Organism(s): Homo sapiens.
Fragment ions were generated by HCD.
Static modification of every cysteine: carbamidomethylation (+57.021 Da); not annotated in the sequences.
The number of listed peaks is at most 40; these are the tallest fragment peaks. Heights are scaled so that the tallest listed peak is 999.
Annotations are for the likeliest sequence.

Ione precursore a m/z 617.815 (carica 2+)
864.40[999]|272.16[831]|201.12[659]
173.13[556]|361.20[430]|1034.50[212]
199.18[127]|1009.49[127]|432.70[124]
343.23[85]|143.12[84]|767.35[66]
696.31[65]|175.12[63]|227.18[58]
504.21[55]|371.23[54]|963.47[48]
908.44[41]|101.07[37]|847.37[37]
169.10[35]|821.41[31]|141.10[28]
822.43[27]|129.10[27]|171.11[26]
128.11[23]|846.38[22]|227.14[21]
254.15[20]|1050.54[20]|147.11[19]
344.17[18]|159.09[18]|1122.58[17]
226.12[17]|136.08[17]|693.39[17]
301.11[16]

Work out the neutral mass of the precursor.
1233.615 Da. Working: subtract the proton mass 1.00728 from the m/z, then multiply by 2.

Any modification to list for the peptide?
No modifications to list.

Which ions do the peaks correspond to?
mz,ion
175.12,y1 +R
361.20,y2 +W
696.31,y5 +GYD
767.35,y6 +A
864.40,y7 +P
432.70,y7^2
963.47,y8 +V
1034.50,y9 +A
201.12,b2 +TV
272.16,b3 +A
371.23,b4 +V
344.17,y2-NH3
846.38,y7-H2O
847.37,y7-NH3
254.15,b3-H2O
173.13,a2
343.23,a4
141.10,internal-PA-CO
143.12,internal-VA-CO
169.10,internal-PA
171.11,internal-VA
226.12,internal-PAG
504.21,internal-PAGYD
136.08,Imm-Y
159.09,Imm-W

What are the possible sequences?
TVAVPAGYDWR
Match confidence: secure

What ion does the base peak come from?
Peak m/z 864.40 -> y7: the last 7 residues (PAGYDWR), charge 1+.

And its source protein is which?
Alanine--glyoxylate aminotransferase (AGXT, P21549), residues 323 to 333.

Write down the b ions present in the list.
b2, b3 and b4.